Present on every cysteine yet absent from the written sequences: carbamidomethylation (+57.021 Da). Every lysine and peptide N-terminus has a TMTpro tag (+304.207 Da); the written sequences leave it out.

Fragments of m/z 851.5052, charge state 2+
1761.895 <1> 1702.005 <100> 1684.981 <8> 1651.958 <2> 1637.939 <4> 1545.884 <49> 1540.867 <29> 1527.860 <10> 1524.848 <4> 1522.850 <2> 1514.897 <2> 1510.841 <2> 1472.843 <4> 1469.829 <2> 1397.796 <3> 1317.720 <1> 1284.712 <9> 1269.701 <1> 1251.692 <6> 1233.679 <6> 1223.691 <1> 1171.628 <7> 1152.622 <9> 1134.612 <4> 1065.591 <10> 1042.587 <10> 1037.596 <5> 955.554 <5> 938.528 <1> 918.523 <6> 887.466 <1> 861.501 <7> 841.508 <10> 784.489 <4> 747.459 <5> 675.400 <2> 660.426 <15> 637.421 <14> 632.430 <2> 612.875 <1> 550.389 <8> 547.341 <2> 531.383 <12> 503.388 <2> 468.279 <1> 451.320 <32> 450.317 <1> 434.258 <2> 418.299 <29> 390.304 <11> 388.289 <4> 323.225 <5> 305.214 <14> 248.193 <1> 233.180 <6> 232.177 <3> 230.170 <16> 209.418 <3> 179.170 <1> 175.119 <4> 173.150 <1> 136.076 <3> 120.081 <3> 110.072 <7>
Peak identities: 120.081: imm F, 305.214: whole tag, 390.304: a1, 418.299: b1, 451.320: y1, 503.388: a2, 531.383: b2, 550.389: y2, 632.430: a3, 637.421: y3, 660.426: b3, 747.459: b4, 784.489: y4, 841.508: y5, 861.501: b5, 918.523: b6, 938.528: y6-NH3, 955.554: y6, 1037.596: a7, 1042.587: y7, 1065.591: b7, 1134.612: b8-H2O, 1152.622: b8, 1171.628: y8, 1223.691: a9, 1233.679: b9-H2O, 1251.692: b9, 1284.712: y9, 1702.005: precursor
Best match: LLESNGFSVK - 99%
PTMs: only the fixed ones
Elemental formula: C65[13C]14H130N14[15N]4O22
Calculated monoisotopic mass: 1700.9958 Da
Matched intensity: 64%
Species: Python bivittatus
Stretches of unproven order: none

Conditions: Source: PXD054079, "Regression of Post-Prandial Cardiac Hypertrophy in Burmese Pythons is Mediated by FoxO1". Sample organism: Python bivittatus. Sample details: material: heart ventricle tissue; mixed: pooled feeding timepoints (TMT multiplex). Enzyme used for proteolysis: trypsin. For these measurements the instrument was Q Exactive HF-X. The peak lists were processed by MaxQuant, which moves fragments of known charge to their 1+ m/z.